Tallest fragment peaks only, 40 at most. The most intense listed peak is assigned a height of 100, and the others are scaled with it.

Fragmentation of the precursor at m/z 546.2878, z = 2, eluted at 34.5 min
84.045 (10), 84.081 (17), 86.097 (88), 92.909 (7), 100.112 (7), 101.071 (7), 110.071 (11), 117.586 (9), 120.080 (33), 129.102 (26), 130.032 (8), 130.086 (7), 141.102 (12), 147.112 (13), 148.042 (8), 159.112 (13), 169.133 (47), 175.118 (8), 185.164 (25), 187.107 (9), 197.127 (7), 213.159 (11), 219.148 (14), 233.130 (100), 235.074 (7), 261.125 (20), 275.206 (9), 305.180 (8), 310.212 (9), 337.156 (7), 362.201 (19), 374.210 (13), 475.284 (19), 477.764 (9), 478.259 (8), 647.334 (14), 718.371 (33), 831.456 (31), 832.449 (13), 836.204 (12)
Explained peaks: 84.081 immonium K-NH3, 86.097 immonium L/I, 129.102 y1-H2O, 130.086 y1-NH3, 147.112 y1, 197.127 b2-CH4SO, 233.130 a2, 261.125 b2, 305.180 y3, 310.212 b3-CH4SO, 362.201 y4, 374.210 b3, 475.284 y5, 647.334 y7, 718.371 y8, 831.456 y9
Match: M[+15.9949]ILAGDIGGTK, probability 99%
Modified residues: oxidation on M1
Chemical formula: C46H82N12O16S
Calculated mass: 1090.5692 Da
Mass error: -7.5 ppm
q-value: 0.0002
Source protein: Glucokinase (glk, A0A0K2G7X1)
Protein positions: 1-11
Taxon: Nitrospira moscoviensis
Observed mass: 1090.561 Da

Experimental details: Source species: Nitrospira moscoviensis. Sample conditions: run type: fraction series; strain: M-1; genome: NZ_CP011801.1; material: cells; medium: NOB mineral salts medium with nitrite; setting: membrane bioreactor, steady state; extract: soluble protein fraction, high pH reversed-phase fractionated; fraction: high pH fraction 5. The protease here was trypsin. Instrument used: Q Exactive.